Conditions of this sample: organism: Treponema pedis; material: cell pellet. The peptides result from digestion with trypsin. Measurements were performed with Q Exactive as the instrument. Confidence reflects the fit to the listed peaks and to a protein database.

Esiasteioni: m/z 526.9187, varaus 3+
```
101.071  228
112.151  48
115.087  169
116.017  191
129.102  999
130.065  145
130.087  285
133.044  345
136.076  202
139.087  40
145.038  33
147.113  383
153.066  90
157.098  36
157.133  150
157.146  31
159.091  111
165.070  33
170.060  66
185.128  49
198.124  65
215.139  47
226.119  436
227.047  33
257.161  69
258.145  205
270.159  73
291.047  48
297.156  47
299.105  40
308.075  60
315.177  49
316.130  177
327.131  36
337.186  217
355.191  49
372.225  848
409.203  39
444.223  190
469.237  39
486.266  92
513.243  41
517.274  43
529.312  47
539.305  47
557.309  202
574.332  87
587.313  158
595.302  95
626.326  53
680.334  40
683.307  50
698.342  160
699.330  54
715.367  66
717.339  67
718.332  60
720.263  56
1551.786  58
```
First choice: KWELC[+57.0215]M[+15.9949]QTNPQK, 0.99
Molecular formula: C67H107N19O21S2; Monoisotopic mass: 1577.7330 Da; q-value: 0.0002; Source protein: Malate dehydrogenase (TPE_1890, S6A8T0); Location: 283-294; Observed mass: 1577.734 Da
Fragment ions: 147.113 [y(1)], 372.225 [y(3)], 486.266 [y(4)], 587.313 [y(5)], 715.367 [y(6)], 315.177 [b(2)], 444.223 [b(3)], 557.309 [b(4)], 717.339 [b(5)], 129.102 [y(1)-H2O], 130.087 [y(1)-NH3], 257.161 [y(2)-H2O], 258.145 [y(2)-NH3], 355.191 [y(3)-NH3], 469.237 [y(4)-NH3], 698.342 [y(6)-NH3], 539.305 [b(4)-H2O], 699.330 [b(5)-H2O], 529.312 [a(4)], 101.071 [Q immonium], 133.044 [C(cam) immonium], 159.091 [W immonium]